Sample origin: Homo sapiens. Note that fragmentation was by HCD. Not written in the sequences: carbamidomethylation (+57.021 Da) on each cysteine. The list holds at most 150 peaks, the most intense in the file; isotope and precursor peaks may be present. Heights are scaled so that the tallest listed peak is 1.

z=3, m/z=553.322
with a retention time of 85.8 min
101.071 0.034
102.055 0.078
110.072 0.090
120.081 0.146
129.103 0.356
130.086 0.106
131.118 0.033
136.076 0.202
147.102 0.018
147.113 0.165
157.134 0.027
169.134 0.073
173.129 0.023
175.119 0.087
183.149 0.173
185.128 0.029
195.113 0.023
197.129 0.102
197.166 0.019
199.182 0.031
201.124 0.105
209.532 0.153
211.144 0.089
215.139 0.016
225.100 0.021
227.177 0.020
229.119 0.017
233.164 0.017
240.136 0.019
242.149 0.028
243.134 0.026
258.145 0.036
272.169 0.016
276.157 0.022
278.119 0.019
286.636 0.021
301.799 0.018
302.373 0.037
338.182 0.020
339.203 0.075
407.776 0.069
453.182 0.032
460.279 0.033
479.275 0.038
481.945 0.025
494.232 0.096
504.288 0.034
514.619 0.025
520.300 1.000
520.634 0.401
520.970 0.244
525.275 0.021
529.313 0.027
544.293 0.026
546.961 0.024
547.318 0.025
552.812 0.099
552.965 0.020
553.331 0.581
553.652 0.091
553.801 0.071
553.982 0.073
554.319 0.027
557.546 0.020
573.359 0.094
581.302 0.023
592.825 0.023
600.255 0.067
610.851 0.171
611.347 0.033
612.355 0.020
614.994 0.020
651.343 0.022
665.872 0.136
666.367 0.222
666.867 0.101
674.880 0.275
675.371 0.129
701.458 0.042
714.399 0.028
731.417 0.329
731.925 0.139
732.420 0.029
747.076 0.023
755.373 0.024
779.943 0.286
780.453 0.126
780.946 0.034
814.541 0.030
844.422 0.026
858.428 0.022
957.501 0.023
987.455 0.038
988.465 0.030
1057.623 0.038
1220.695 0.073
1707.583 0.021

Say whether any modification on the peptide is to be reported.
No reportable modification.

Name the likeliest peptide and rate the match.
VPLQYNELKLALEK
How sure: very strong

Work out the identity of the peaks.
ion	m/z
y1	147.113
y2	276.157
y4	460.279
y5	573.359
y6	701.458
y7	814.541
y7++	407.776
y9	1057.623
y9++	529.313
y10	1220.695
y10++	610.851
y11++	674.880
y12++	731.417
y13++	779.943
y13+++	520.300
b2	197.129
b7	844.422
b8	957.501
y1-H2O	129.103
y1-NH3	130.086
y2-H2O	258.145
y11-H2O++	665.872
y11-NH3++	666.367
a2	169.134
parent-H2O+++	547.318
int LA-CO	157.134
int PL-CO	183.149
int LA	185.128
int PL	211.144
int EL-CO	215.139
int LQ	242.149
int EL	243.134
int PLQ	339.203
immonium Q	101.071
immonium E	102.055
immonium Y	136.076
y13+++ isotope	520.634
y13+++ 2nd isotope	520.970
y10++ isotope	611.347
y11-NH3++ isotope	666.867
y12++ isotope	731.925
y12++ 2nd isotope	732.420